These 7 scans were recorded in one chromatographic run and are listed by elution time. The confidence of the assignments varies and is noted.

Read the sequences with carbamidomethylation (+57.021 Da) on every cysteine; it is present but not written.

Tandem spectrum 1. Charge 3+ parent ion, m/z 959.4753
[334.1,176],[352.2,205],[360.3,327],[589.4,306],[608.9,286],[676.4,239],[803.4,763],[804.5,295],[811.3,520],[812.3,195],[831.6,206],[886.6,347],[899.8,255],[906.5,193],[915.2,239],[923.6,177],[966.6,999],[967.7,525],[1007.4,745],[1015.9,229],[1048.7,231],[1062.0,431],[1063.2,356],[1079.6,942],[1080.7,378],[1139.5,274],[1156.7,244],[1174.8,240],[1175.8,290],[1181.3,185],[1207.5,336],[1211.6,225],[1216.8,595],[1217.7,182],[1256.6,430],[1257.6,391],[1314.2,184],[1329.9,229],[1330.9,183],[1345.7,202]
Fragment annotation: {"y3": 360.3, "y5": 589.4, "y7": 803.4, "y8": 966.6, "y9": 1079.6, "y10": 1216.8, "y10++": 608.9, "y11": 1329.9, "y13++": 811.3, "y17++": 1007.4, "b3": 352.2, "b12": 1256.6, "b16++": 899.8, "y7 iso1": 804.5, "y8 iso1": 967.7, "y9 iso1": 1080.7, "y10 iso1": 1217.7, "b12 iso1": 1257.6, "y11 iso1": 1330.9}
Best match: SYTITGLQPGTDYKIHLYTLNDNAR + a sodium ion in place of a proton (+21.982 Da) (site open)
ID confidence: tentative

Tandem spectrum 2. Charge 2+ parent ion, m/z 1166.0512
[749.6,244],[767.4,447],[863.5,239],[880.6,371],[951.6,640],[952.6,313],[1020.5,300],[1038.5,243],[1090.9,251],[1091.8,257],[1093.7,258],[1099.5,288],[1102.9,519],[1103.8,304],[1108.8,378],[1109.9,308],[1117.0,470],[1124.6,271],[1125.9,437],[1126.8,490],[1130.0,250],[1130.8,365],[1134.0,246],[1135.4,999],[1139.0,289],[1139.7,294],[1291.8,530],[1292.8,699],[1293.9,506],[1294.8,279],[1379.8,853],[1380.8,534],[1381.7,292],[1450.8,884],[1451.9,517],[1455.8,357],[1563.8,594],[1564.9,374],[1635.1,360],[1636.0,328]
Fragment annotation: {"y9": 1091.8, "y11": 1292.8, "y12": 1379.8, "y13": 1450.8, "y14": 1563.8, "y15": 1635.1, "b8": 767.4, "b9": 880.6, "b10": 951.6, "b11": 1038.5, "b15": 1455.8, "b8-H2O": 749.6, "b9-NH3": 863.5, "b10 iso1": 952.6, "y11 iso1": 1293.9, "y12 iso1": 1380.8, "y13 iso1": 1451.9, "y14 iso1": 1564.9, "y15 iso1": 1636.0}
Best match: GTAVDDHALASSNTDFAFSLYK isolated at M+1
ID confidence: good
Explained intensity: 53% | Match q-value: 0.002

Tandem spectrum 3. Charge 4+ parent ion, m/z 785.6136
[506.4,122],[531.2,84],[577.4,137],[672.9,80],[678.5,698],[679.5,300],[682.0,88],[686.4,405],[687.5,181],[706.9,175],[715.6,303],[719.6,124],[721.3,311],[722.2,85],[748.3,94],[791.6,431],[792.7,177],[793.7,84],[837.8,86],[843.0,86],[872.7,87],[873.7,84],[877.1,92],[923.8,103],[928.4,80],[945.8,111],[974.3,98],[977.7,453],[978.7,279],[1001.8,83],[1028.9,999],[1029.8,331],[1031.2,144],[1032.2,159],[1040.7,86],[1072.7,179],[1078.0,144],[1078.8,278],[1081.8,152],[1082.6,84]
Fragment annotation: {"y4": 506.4, "y5": 577.4, "y6": 678.5, "y7": 791.6, "y8": 977.7, "y9": 1078.8, "b15++": 837.8, "b17++": 945.8, "b18++": 974.3, "b19++": 1031.2, "b20++": 1081.8, "b20+++": 721.3, "b20-H2O++": 1072.7, "y6 iso1": 679.5, "y7 iso1": 792.7, "y8 iso1": 978.7}
Best match: HFDGSYSTFGEHHGNSEGNTWLTAFVLK isolated at M+1
ID confidence: tentative
Close rivals: HFDGSYSTFGEHHGN(deam)SEGNTWLTAFVLK - speculative
A deamidated peptide is hard to tell from a heavier isotope of the unmodified one.

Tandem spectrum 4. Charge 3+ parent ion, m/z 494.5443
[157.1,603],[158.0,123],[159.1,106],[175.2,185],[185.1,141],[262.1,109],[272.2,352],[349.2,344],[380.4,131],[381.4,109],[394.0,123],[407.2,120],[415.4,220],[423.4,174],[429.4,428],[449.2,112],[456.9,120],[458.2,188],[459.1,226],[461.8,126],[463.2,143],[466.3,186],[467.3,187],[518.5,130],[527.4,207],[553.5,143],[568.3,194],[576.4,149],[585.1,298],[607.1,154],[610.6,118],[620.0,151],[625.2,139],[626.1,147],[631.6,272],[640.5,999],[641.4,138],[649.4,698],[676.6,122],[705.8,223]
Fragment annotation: {"y1": 175.2, "y2": 262.1, "y3": 349.2, "y5": 625.2, "y9++": 585.1, "y10++": 649.4, "y11++": 705.8, "b2": 185.1, "b4": 467.3, "b7++": 429.4, "y10-H2O++": 640.5, "b4-H2O": 449.2, "a2 or y1-H2O": 157.1}
Best match: AIEDYINEFSSR with a calcium ion in place of two protons (+37.947 Da); the site is not settled
ID confidence: good

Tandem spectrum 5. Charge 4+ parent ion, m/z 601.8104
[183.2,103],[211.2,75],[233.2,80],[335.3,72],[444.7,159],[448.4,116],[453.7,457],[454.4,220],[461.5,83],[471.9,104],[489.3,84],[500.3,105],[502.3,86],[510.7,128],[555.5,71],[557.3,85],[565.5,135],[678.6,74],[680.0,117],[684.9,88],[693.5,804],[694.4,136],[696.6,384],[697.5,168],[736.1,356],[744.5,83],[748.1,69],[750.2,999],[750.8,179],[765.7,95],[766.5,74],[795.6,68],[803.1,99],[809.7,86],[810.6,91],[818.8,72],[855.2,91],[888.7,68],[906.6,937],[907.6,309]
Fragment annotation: {"y3": 335.3, "y4": 448.4, "y6": 696.6, "y7": 809.7, "y8": 906.6, "y8++": 453.7, "y9++": 510.7, "b13++": 693.5, "y8-H2O": 888.7, "b14++ or y20+++": 750.2, "b16++ or y15-H2O++": 855.2, "y6 iso1": 697.5, "y8 iso1": 907.6}
Best match: GVADAPETGLLWHIPLTFITSK plus a calcium ion in place of two protons (+37.947 Da), site not determined
ID confidence: tentative

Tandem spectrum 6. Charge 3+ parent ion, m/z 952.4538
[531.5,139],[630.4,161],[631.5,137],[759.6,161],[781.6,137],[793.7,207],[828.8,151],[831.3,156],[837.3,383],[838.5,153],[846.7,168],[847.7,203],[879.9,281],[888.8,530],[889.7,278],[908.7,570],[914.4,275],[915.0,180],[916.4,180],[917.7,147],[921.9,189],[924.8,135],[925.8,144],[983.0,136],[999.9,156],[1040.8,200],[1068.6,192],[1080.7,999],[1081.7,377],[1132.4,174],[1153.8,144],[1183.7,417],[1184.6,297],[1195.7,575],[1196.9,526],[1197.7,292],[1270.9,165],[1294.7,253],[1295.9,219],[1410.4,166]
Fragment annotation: no assignments
Best match: not identified

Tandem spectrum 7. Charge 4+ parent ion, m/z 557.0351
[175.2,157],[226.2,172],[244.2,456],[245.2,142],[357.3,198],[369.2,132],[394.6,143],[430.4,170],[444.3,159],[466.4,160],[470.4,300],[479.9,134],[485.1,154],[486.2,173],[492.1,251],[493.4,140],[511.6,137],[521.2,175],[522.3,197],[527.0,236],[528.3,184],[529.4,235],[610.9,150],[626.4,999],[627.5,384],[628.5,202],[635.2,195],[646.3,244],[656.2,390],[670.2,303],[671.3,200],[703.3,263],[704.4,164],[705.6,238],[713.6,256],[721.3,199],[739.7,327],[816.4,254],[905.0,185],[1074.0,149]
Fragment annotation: {"y2": 244.2, "y3": 357.3, "y4": 470.4, "y6": 626.4, "y7": 739.7, "y12++": 670.2, "y13++": 705.6, "y17+++": 646.3, "y19+++": 713.6, "b2": 175.2, "b6": 703.3, "b7": 816.4, "b9++": 479.9, "b10++": 529.4, "y2-H2O": 226.2, "b4-H2O": 369.2, "b5-H2O": 522.3, "y6 iso1": 627.5}
Best match: SSDPDYLAAVDKWLGVLLPK, carrying a calcium ion in place of two protons (+37.947 Da) at an undetermined site
ID confidence: good

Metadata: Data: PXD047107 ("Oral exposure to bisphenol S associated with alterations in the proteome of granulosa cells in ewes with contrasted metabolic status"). Source species: Ovis aries. Conditions of this sample: strain: Ile-de-France; material: granulosa cells from preovulatory follicles; fraction: gel band 1. The proteins underwent trypsin digestion. MS used: LTQ Orbitrap Velos. Fragment tolerance: 0.5 m/z.